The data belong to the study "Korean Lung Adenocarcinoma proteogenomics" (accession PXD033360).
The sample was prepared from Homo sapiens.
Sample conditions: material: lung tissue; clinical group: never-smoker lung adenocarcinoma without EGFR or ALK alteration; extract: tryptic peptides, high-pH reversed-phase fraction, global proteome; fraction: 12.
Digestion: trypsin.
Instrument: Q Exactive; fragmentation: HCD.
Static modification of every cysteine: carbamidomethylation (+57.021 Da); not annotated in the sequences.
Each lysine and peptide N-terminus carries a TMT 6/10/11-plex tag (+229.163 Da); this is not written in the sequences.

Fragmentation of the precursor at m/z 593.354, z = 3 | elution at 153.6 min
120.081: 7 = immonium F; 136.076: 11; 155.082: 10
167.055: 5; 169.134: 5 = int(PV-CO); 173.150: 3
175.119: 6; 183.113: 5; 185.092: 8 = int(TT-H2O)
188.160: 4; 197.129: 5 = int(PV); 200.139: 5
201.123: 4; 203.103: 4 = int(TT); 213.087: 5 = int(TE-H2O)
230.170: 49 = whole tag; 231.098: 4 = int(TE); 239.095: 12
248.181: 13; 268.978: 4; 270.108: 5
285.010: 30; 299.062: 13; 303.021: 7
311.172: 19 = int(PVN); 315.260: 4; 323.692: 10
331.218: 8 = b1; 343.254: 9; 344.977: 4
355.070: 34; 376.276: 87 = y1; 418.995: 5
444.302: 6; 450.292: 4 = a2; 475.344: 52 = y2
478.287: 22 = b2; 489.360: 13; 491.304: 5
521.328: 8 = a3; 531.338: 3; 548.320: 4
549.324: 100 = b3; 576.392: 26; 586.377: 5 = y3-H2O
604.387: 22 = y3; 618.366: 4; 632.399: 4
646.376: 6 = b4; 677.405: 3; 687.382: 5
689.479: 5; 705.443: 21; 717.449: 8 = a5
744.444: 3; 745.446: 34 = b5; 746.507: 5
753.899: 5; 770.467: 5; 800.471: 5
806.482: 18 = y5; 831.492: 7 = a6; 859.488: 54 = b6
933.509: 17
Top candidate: TFAPVNITTEVK
Estimated confidence: very high
Other candidates: -
Modifications: only the fixed ones
Chemical formula: C76[13C]8H138N16[15N]2O23
Share of listed intensity explained: 61%
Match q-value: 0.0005
Source protein: Elongation factor 1-alpha 2 (EEF1A2, Q05639)
Location: 279-290
Organism: Homo sapiens